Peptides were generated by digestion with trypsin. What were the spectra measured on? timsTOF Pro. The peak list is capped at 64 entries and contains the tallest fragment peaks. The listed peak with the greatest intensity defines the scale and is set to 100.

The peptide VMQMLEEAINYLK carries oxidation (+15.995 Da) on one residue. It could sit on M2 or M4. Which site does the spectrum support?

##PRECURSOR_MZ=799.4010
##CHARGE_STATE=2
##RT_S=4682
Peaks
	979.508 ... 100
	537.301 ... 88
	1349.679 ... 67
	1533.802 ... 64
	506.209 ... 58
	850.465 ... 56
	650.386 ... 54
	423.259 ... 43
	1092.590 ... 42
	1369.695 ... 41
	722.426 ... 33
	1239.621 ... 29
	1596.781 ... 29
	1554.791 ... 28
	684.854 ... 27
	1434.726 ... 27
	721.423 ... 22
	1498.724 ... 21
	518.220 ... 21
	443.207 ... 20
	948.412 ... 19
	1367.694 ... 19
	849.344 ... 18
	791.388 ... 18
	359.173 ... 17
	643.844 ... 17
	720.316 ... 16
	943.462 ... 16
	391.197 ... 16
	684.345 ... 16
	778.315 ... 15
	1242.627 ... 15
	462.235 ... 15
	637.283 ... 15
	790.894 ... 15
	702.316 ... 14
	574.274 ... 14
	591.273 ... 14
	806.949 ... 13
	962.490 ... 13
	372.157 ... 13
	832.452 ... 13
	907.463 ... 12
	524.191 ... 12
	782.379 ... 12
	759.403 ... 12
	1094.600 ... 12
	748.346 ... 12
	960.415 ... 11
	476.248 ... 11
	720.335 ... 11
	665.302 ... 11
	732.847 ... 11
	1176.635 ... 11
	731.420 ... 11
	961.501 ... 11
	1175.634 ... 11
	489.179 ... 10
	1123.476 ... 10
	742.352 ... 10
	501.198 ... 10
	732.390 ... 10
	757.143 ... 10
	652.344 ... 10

The location is M4: VMQM[Oxidation]LEEAINYLK. With the modification on M4 there is a fit to b3 at 359.173, y10 at 1239.621 and y11 at 1367.694; with it on M2 there is not.

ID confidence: 99%
Fragment assignments:
- b3, 359.17
- internal INY, 391.20
- y3, 423.26
- internal AINY, 462.24
- b4-NH3, 489.18
- b4, 506.21
- y4, 537.30
- y5, 650.39
- y11-CH4SO(2+), 652.34
- y11(2+), 684.35
- y6, 721.42
- parent-NH3(2+), 790.89
- y7-H2O, 832.45
- y7, 850.47
- b8, 948.41
- y8-H2O, 961.50
- y8, 979.51
- y9, 1092.59
- y10-CH4SO, 1175.63
- y10-CH4SO 13C, 1176.64
- y10, 1239.62
- y11-H2O, 1349.68
- y11, 1367.69
- y12-CH4SO, 1434.73
- y12, 1498.72